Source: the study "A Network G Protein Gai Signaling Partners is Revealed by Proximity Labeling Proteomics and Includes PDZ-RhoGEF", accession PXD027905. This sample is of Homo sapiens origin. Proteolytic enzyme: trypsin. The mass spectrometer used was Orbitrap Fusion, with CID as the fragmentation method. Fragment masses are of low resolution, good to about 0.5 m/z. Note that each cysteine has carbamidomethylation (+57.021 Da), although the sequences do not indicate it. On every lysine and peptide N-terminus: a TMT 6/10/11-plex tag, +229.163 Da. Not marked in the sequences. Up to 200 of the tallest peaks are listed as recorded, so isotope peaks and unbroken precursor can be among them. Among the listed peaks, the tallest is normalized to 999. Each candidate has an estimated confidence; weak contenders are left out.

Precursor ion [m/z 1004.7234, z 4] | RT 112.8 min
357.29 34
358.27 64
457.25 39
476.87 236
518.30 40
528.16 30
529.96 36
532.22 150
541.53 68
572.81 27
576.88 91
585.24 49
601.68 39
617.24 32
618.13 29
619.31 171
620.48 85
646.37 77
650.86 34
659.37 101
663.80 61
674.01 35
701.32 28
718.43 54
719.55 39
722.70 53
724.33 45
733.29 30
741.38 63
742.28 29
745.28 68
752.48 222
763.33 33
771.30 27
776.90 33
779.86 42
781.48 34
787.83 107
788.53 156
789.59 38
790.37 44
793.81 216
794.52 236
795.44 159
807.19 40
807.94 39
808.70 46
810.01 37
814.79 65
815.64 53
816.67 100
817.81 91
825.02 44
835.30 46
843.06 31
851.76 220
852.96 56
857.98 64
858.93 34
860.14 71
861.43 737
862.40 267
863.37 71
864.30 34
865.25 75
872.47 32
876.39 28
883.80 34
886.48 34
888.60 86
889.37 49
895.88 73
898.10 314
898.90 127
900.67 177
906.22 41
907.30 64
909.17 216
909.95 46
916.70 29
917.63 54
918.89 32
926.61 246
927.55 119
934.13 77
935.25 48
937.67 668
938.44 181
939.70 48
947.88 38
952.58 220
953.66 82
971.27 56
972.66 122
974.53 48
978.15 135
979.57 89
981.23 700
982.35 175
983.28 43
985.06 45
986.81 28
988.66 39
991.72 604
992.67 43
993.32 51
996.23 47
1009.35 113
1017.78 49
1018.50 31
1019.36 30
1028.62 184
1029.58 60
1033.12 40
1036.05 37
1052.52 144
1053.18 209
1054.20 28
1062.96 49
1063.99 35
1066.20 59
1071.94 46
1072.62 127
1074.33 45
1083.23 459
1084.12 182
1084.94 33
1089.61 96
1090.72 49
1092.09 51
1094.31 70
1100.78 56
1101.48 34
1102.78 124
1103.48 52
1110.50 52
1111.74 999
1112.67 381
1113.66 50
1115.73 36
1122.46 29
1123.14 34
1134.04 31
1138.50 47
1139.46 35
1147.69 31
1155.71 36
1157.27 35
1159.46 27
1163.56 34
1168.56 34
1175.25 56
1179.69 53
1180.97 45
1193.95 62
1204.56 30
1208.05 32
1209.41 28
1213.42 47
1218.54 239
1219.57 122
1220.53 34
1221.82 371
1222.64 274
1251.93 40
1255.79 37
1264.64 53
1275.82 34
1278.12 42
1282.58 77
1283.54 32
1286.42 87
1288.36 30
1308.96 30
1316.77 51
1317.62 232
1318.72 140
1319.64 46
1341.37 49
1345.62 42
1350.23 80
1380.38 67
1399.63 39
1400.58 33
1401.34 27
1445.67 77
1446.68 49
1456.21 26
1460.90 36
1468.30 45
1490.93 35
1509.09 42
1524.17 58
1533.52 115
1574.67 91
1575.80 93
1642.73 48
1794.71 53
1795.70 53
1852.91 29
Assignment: QGSGSSQPMEVQEGYGFGSGDDPYSSAEPHVSGVK
Probability: 99%
Other candidates: none
PTMs: only the fixed ones | Formula: C166[13C]8H261N43[15N]2O62S | Calculated mass: 4014.8583 Da | Matched intensity: 43% | Bond coverage: 19 of 34 | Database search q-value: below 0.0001 | Organism: Homo sapiens | Residues whose order the peaks leave open: Q1-S5, P8-M9, G14-Y15, D21-S26, A27-E28, P29-H30, G33-K35
Peak assignments: y7^2 (476.87); y3 (532.22); y9^2 (576.88); y4 (619.31); y4+i (620.48); b5 (646.37); b11^2 (659.37); y5 (718.43); b6 (733.29); y14^2 or y23-18^3 (851.76); b7 (861.43); b7+i (862.40); b15^2 (898.10); y24^3 (900.67); y15^2 (909.17); y16^2 (937.67); y7 (952.58); y7+i (953.66); y17^2 (981.23); y18^2 (1009.35); b18^2 (1028.62); y28^3 (1052.52); y19^2 (1083.23); b9 (1089.61); b9+i (1090.72); y20^2 (1111.74); b10 (1218.54); b10+i (1219.57); y22^2 (1221.82); y23^2 (1286.42); b11 (1317.62); b11+i (1318.72); b12 (1445.67); b12+i (1446.68); b13 (1574.67); b13+i (1575.80)